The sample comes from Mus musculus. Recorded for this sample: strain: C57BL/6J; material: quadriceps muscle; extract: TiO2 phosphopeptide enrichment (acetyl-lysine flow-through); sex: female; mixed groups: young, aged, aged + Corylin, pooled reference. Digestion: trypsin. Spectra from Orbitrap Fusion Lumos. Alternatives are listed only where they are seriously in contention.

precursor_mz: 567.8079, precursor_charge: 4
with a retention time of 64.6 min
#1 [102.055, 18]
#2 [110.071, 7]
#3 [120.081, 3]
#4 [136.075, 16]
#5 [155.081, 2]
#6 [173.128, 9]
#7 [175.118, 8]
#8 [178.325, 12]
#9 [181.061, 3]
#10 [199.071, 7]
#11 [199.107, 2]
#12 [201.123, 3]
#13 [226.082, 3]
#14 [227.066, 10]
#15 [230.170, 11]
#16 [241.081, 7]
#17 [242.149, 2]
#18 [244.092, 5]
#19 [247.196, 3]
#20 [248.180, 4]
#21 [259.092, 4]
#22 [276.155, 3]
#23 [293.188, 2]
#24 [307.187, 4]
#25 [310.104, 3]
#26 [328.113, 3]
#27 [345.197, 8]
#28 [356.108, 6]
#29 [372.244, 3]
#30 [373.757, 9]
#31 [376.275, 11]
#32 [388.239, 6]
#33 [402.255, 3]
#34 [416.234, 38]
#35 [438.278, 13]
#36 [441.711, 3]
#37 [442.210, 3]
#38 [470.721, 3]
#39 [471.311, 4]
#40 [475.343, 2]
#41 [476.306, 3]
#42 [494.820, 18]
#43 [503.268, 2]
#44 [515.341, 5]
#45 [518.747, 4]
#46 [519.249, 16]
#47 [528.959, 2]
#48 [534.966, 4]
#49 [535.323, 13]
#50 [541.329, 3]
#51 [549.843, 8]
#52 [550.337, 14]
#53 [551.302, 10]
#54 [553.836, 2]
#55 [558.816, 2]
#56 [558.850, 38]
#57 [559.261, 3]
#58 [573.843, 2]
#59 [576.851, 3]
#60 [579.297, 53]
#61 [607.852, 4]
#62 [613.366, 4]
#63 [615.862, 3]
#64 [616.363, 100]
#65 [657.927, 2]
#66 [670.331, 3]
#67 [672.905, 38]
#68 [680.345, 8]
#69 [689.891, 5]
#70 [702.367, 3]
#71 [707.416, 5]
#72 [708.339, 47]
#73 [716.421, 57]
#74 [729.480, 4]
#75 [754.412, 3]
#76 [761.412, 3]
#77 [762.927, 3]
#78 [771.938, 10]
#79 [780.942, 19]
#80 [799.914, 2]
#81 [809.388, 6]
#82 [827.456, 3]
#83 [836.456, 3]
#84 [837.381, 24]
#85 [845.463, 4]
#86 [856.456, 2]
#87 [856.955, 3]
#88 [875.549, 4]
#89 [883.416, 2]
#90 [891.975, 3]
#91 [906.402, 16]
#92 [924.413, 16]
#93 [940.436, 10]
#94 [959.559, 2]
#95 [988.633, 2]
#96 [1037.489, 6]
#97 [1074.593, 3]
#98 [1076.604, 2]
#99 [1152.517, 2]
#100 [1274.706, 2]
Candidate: (+229.16)-N(+0.98)AYEESLDQLETLK(+229.16)R [confident]
PTMs: a TMT 6/10/11-plex tag on the N-terminus, deamidation on N1 and a TMT 6/10/11-plex tag on K14
Chemical formula: C93[13C]8H164N22[15N]2O34
Calculated mass: 2267.2051 Da
Bonds covered: 12 of 14
Measured neutral mass: 2267.202 Da
Residues whose order the peaks leave open: T12-K14
Fragment annotation:
m/z 102.055: immonium E
m/z 136.075: immonium Y
m/z 173.128: int SL-28
m/z 175.118: y1
m/z 201.123: int SL
m/z 230.170: whole tag
m/z 241.081: int EE-18
m/z 242.149: int QL
m/z 244.092: int DQ
m/z 259.092: int EE
m/z 345.197: b1
m/z 373.757: y4^2
m/z 388.239: a2
m/z 416.234: b2
m/z 438.278: y5^2
m/z 494.820: y6^2
m/z 549.843: y7-18^2
m/z 550.337: y7-17^2
m/z 551.302: a3
m/z 558.850: y7^2
m/z 579.297: b3
m/z 607.852: y8-17^2
m/z 616.363: y8^2
m/z 672.905: y9^2
m/z 680.345: a4
m/z 707.416: y10-18^2
m/z 708.339: b4
m/z 716.421: y10^2
m/z 729.480: y4-17
m/z 771.938: y11-18^2
m/z 780.942: y11^2
m/z 809.388: a5
m/z 836.456: y12-18^2
m/z 837.381: b5
m/z 845.463: y12^2
m/z 875.549: y5
m/z 906.402: b6-18
m/z 924.413: b6
m/z 988.633: y6
m/z 1037.489: b7
m/z 1152.517: b8